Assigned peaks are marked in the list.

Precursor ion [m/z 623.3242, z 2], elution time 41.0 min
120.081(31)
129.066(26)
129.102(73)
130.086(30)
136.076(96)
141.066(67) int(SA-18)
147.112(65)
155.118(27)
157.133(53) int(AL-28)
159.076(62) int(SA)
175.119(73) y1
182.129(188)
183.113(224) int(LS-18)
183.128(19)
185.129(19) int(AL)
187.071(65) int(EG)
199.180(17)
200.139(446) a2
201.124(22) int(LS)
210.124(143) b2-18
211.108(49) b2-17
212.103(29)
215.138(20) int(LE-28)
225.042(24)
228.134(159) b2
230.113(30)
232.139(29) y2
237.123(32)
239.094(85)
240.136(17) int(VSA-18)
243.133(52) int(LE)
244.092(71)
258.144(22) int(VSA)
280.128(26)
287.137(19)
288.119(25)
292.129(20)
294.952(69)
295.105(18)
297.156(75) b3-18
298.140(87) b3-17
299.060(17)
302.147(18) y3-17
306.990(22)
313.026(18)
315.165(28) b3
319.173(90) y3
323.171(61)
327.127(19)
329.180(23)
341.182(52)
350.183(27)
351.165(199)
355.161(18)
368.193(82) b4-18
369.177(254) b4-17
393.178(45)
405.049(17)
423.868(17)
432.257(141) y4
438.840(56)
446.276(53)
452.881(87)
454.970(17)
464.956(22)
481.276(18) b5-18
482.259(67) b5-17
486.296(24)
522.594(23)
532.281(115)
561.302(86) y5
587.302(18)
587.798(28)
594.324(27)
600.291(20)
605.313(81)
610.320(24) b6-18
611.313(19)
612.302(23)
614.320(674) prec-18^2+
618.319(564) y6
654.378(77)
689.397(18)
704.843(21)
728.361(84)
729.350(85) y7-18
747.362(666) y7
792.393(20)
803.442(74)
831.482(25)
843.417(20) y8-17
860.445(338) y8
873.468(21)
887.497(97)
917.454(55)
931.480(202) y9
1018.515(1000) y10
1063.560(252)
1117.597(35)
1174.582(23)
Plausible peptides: {"QVSALEGELSGR": 0.99}
Molecular formula: C51H88N16O20 | Explained intensity: 67% | Organism: Homo sapiens | Observed mass: 1244.634 Da | Order not shown by the fragments: Q1-V2

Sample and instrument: The sample was taken from Homo sapiens. Method used for fragmentation: HCD.